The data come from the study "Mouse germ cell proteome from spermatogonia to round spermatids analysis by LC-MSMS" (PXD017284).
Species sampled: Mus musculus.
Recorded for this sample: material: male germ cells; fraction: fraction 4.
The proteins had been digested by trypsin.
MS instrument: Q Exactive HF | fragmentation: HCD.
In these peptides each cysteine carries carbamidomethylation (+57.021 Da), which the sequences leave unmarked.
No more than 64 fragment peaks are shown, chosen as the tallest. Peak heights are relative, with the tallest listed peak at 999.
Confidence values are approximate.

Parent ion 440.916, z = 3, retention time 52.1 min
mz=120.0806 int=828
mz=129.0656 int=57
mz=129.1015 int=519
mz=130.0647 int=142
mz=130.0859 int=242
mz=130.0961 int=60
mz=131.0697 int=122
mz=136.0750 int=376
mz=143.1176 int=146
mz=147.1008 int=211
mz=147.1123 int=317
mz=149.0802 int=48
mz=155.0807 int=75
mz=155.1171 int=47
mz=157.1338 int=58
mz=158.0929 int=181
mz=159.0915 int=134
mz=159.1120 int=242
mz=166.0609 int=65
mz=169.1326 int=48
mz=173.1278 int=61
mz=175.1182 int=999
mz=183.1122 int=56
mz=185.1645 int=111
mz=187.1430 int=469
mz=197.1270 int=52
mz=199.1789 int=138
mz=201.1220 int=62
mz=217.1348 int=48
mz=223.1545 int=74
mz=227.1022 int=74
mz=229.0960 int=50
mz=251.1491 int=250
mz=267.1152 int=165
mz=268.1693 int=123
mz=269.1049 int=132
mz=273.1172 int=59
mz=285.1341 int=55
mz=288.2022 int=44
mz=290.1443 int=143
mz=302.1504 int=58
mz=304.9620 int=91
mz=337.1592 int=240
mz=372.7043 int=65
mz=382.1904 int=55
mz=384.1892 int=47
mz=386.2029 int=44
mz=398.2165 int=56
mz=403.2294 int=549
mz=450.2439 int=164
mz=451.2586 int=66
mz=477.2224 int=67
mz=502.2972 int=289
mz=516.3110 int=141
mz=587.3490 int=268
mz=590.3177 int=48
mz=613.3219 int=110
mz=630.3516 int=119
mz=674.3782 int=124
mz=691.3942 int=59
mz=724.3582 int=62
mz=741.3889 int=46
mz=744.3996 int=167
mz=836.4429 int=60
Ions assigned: {"175.12": "y1", "290.14": "y2", "403.23": "y3", "502.30": "y4", "630.35": "y5", "337.16": "b3", "450.24": "b4", "691.39": "b6", "516.31": "b9^2+", "158.09": "y1-17", "273.12": "y2-17", "386.20": "y3-17", "613.32": "y5-17", "741.39": "y6-17"}
Top hit: AQHLLQQVLDR
Match confidence: very high, 99%
Modifications: none
Formula: C57H97N19O17
Theoretical neutral mass: 1319.7310 Da
Share of listed intensity explained: 31%
Cleavages seen: 7 of 10
Source protein: Pleckstrin homology domain-containing family H member 1 (Plekhh1, Q80TI1)
Species: Mus musculus
Order not fixed by the main ion series: A1-H3, L5-Q6